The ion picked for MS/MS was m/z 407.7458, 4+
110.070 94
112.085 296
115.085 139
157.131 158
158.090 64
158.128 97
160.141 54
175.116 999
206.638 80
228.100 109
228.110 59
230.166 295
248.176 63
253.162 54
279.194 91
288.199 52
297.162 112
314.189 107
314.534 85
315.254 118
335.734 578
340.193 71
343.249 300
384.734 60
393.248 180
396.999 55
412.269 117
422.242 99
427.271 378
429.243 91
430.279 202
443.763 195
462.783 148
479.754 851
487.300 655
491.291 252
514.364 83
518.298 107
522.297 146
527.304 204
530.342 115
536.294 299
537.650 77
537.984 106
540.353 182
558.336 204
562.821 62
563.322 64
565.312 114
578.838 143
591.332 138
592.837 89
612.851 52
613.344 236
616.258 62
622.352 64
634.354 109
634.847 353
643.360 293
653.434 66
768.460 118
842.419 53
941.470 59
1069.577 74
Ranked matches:
  (tmt)-LSGAERDLLLRR	very strong, 99%
Mass error: -11.7 ppm
Backbone bonds with an ion: 10 of 11
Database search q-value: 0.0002
Protein's organism: Mus musculus
Precursor neutral mass: 1626.954 Da
Residues the ladder does not order: L10-R11
Identified fragments: {"112.085": "immonium R-NH3", "158.090": "y1-NH3", "175.116": "y1", "230.166": "tag ion", "279.194": "y4^2+", "314.189": "y2-NH3", "314.534": "y7^3+", "315.254": "a1", "335.734": "y5^2+", "343.249": "b1", "384.734": "y6-NH3^2+", "393.248": "y6^2+", "412.269": "b2-H2O", "422.242": "b6^2+", "427.271": "y3-NH3", "429.243": "y11^3+", "430.279": "b2", "462.783": "y7-NH3^2+", "479.754": "b7^2+", "487.300": "b3", "527.304": "y8-NH3^2+", "530.342": "a4", "536.294": "b8^2+", "540.353": "y4-NH3", "558.336": "b4", "562.821": "y9-NH3^2+", "563.322": "y9-NH3^2+ isotope", "591.332": "y10-NH3^2+", "592.837": "b9^2+", "634.354": "y11-H2O^2+", "634.847": "y11-NH3^2+", "643.360": "y11^2+", "653.434": "y5-NH3", "768.460": "y6-NH3", "941.470": "b7-NH3"}

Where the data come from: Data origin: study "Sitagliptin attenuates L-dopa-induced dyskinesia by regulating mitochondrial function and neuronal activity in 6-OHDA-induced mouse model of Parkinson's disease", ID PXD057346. The sample originates from Mus musculus. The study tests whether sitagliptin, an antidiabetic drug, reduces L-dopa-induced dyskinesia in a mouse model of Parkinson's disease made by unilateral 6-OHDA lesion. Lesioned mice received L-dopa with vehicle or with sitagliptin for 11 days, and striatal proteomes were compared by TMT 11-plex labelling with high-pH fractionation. Conditions of this sample: run type: fraction series; material: striatum; mixed conditions: vehicle + L-dopa and sitagliptin + L-dopa; fraction: fraction 09. Cleavage enzyme: trypsin. Precursors were fragmented using HCD; instrument: Orbitrap Exploris 240.